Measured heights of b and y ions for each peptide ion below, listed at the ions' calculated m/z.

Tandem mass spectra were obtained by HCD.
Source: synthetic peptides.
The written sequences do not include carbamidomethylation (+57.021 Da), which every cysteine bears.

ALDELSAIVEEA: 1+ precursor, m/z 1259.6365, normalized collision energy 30
(185.128, 16) = b2
(300.155, 27) = b3
(429.198, 58) = b4
(542.282, 37) = b5
(629.314, 39) = b6
(700.351, 100) = b7
(813.435, 23) = b8
(912.504, 8) = b9

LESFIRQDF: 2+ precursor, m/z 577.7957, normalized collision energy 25
(166.086, 7) = y1
(243.134, 43) = b2
(281.113, 3) = y2
(330.166, 6) = b3
(409.172, 1) = y3
(456.732, 3) = y7²⁺
(477.234, 3) = b4
(495.256, 5) = b8²⁺
(521.254, 1) = y8²⁺
(565.273, 16) = y4
(678.357, 17) = y5
(746.420, 3) = b6
(825.425, 13) = y6
(874.478, 4) = b7
(912.457, 100) = y7
(989.505, 6) = b8
(1041.500, 14) = y8

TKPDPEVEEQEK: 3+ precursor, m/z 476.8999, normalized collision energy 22
(147.113, 5) = y1
(221.618, 2) = b4²⁺
(230.150, 27) = b2
(270.145, 7) = b5²⁺
(276.155, 3) = y2
(331.653, 6) = y5²⁺
(334.666, 42) = b6²⁺
(381.187, 33) = y6²⁺
(384.200, 20) = b7²⁺
(404.214, 6) = y3
(442.230, 24) = b4
(448.722, 7) = b8²⁺
(494.235, 18) = y8²⁺
(513.243, 2) = b9²⁺
(533.257, 34) = y4
(539.282, 7) = b5
(600.275, 36) = y10²⁺
(662.299, 100) = y5
(664.322, 6) = y11²⁺
(668.325, 87) = b6
(761.368, 62) = y6
(767.393, 11) = b7
(890.410, 4) = y7
(896.436, 2) = b8
(987.463, 5) = y8

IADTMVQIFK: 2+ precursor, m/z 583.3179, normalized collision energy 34
(147.113, 20) = y1
(185.128, 60) = b2
(294.181, 29) = y2
(300.155, 16) = b3
(401.203, 6) = b4
(407.265, 30) = y3
(532.244, 4) = b5
(535.324, 29) = y4
(634.392, 41) = y5
(759.371, 11) = b7
(765.433, 30) = y6
(866.480, 31) = y7
(981.507, 100) = y8
(1052.544, 91) = y9

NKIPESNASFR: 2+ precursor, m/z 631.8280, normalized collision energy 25
(243.145, 25) = b2
(356.229, 50) = b3
(454.217, 2) = y8²⁺
(510.759, 3) = y9²⁺
(574.807, 1) = y10²⁺
(681.331, 1) = y6
(907.427, 100) = y8
(1020.511, 14) = y9

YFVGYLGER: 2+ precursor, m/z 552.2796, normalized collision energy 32
(175.119, 11) = y1
(304.162, 3) = y2
(311.139, 63) = b2
(361.183, 14) = y3
(410.207, 2) = b3
(467.229, 1) = b4
(474.267, 14) = y4
(637.330, 12) = y5
(694.352, 87) = y6
(793.420, 100) = y7
(940.489, 14) = y8